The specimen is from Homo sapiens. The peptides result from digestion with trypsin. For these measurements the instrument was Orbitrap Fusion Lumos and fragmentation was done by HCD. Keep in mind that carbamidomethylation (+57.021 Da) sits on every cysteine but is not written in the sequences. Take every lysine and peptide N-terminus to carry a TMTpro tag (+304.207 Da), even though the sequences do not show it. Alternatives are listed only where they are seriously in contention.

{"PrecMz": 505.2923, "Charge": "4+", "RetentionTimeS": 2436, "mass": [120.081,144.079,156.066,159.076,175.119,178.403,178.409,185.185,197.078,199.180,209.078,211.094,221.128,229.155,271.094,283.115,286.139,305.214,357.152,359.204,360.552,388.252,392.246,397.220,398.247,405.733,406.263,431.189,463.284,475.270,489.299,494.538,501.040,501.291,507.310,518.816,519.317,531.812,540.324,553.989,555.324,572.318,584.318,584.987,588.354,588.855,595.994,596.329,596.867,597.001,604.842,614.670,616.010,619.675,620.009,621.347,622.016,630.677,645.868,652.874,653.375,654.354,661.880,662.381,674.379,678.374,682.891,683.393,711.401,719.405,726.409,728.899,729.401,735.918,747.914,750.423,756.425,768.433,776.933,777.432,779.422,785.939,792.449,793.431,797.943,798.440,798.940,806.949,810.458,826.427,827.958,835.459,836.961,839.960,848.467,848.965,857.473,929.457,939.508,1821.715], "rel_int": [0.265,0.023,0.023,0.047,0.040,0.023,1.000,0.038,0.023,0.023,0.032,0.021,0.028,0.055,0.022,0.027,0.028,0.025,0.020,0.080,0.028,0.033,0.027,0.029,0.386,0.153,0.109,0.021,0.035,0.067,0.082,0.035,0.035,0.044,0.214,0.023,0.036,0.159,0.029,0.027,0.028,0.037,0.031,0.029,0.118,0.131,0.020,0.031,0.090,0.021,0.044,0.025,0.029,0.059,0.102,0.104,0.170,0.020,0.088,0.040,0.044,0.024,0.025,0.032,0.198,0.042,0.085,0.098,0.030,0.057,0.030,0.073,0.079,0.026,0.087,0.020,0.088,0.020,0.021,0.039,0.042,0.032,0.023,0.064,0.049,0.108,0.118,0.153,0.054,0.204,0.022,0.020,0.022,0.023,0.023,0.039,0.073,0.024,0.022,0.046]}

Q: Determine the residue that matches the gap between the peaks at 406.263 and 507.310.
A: The spacing comes out at 101.047. That corresponds to threonine (T), residue mass 101.048.

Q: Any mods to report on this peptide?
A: The answer is no.

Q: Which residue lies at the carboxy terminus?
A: R = arginine.

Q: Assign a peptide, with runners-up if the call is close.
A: TTFGDLLRPPTRPSR
Confidence in the match: confident

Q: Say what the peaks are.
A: 120.081 -> Imm-F; 175.119 -> y1; 286.139 -> int. GDL; 305.214 -> tag ion; 359.204 -> y3; 360.552 -> y9(3+); 397.220 -> y7-NH3(2+); 398.247 -> y10(3+); 405.733 -> y7(2+); 406.263 -> b1; 475.270 -> y8-NH3(2+); 489.299 -> b2-H2O; 501.040 -> precursor-NH3(4+); 501.291 -> precursor-NH3(4+) 13C; 507.310 -> b2; 531.812 -> y9-NH3(2+); 540.324 -> y9(2+); 553.989 -> b12(3+); 588.354 -> y10-NH3(2+); 588.855 -> y10-NH3(2+) 13C; 596.867 -> y10(2+); 645.868 -> y11-NH3(2+); 653.375 -> b9(2+); 674.379 -> y12-NH3(2+); 682.891 -> y12(2+); 683.393 -> y12(2+) 13C; 711.401 -> b4; 747.914 -> y13-NH3(2+); 756.425 -> y13(2+); 792.449 -> y7-H2O; 793.431 -> y7-NH3; 797.943 -> y14-H2O(2+); 798.440 -> y14-NH3(2+); 798.940 -> y14-NH3(2+) 13C; 806.949 -> y14(2+); 810.458 -> y7; 826.427 -> b5; 939.508 -> b6

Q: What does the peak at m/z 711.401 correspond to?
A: The ion observed at m/z 711.401 is b4. It represents the first 4 residues (TTFG), charge 1+.

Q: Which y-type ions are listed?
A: y1, y3, y7, y9, y10, y12, y13 and y14.

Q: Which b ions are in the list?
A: b1, b2, b4, b5, b6, b9 and b12.